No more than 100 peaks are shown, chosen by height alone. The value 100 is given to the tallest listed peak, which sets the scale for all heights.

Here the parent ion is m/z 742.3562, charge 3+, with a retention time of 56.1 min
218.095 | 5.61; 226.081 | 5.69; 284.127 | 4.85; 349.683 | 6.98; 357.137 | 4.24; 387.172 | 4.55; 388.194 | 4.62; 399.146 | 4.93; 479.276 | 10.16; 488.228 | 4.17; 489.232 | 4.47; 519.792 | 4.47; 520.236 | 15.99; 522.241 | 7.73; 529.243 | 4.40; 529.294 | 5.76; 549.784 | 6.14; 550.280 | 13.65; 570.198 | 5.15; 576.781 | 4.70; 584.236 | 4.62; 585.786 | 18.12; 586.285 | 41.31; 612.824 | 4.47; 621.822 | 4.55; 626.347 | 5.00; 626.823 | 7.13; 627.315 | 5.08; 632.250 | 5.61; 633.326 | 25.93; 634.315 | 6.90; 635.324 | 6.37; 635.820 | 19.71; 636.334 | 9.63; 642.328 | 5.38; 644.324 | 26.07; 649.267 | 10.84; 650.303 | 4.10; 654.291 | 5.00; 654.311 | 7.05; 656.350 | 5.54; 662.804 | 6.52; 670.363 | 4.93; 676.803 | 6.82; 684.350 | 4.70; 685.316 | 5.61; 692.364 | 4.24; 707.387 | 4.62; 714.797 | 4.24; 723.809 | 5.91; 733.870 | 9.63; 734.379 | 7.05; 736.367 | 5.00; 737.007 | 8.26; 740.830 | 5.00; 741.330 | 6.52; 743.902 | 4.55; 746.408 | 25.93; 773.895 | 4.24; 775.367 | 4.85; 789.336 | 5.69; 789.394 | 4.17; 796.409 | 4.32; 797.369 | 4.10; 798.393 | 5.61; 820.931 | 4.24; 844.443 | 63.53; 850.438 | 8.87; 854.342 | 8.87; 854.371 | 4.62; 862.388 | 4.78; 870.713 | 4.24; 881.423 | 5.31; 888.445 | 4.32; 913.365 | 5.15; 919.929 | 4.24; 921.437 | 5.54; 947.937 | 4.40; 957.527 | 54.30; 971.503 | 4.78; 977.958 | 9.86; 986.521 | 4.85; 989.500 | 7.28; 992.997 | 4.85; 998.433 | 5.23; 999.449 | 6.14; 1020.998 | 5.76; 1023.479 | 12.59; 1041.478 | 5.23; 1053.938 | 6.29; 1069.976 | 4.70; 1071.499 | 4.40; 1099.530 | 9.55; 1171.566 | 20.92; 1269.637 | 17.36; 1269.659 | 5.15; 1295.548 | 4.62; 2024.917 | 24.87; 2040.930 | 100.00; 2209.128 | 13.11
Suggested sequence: AISDYMKDNAQNQLLESER
Reliability: 0.90
Elemental formula: C92H149N27O35S
Calculated mass: 2224.0430 Da
Explained intensity: 24%
Bonds covered: 5 of 18
Stretches of unproven order: A1-I2, S3-D4, Y5-Q13, E16-R19
Annotation: 520.236 [y4], 633.326 [y5], 746.408 [y6], 919.929 [y15²⁺], 2040.930 [y17], 1099.530 [y9-NH3], 549.784 [y9-H2O²⁺], 550.280 [y9-NH3²⁺], 585.786 [y10-NH3²⁺], 642.328 [y11-H2O²⁺], 736.367 [precursor-H2O³⁺]
Likely co-fragmented peptide: VGSETIKGDPDAVLTVDEPVGK [z=3] - 644.324 [y6], 844.443 [y8], 957.527 [y9], 1269.637 [b13]

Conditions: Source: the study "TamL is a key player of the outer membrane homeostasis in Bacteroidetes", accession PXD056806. The sample is from Flavobacterium johnsoniae. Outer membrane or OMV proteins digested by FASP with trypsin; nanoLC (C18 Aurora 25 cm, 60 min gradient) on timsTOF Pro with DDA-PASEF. Sample conditions: medium: CYE medium. For digestion, trypsin was used. Measured on timsTOF Pro.